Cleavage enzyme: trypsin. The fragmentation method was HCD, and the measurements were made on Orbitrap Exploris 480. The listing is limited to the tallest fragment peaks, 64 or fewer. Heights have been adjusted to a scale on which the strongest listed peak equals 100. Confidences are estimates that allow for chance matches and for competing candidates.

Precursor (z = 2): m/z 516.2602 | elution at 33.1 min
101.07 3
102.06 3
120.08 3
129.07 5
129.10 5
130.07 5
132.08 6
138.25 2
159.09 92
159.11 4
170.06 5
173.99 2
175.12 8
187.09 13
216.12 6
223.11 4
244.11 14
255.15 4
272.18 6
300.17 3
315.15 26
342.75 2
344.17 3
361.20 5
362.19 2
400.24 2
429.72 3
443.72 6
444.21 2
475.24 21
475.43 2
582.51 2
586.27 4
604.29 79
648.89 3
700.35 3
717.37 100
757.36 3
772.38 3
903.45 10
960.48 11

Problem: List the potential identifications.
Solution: AGWLENWR
P(correct): 0.99
Alternative assignments: none found

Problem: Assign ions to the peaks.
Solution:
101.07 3 a2
102.06 3 E immonium
120.08 3 unknown
129.07 5 b2
129.10 5 unknown
130.07 5 unknown
132.08 6 unknown
138.25 2 unknown
159.09 92 W immonium
159.11 4 unknown
170.06 5 unknown
173.99 2 unknown
175.12 8 y1
187.09 13 unknown
216.12 6 GW-CO internal
223.11 4 unknown
244.11 14 GW internal
255.15 4 unknown
272.18 6 WL-CO internal
300.17 3 WL internal
315.15 26 b3
342.75 2 unknown
344.17 3 y2-NH3
361.20 5 y2
362.19 2 unknown
400.24 2 unknown
429.72 3 unknown
443.72 6 y6-NH3++
444.21 2 unknown
475.24 21 y3
475.43 2 unknown
582.51 2 unknown
586.27 4 y4-H2O
604.29 79 y4
648.89 3 unknown
700.35 3 y5-NH3
717.37 100 y5
757.36 3 unknown
772.38 3 unknown
903.45 10 y6
960.48 11 y7

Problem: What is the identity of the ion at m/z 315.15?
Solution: The ion b3 gives the peak at m/z 315.15; it corresponds to the first 3 residues (AGW), charge 1+.

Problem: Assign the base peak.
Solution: The signal at m/z 717.37 is annotated y5: the last 5 residues (LENWR), charge 1+.

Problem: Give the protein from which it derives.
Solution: DUF1638 domain-containing protein (SAMN02745219_01781, A0A1M6GPN2, Desulfofundulus thermosubterraneus), residues 108 to 115.

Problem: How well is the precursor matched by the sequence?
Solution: The calculated m/z equals 516.2565; accordingly, the error equals +7.2 ppm.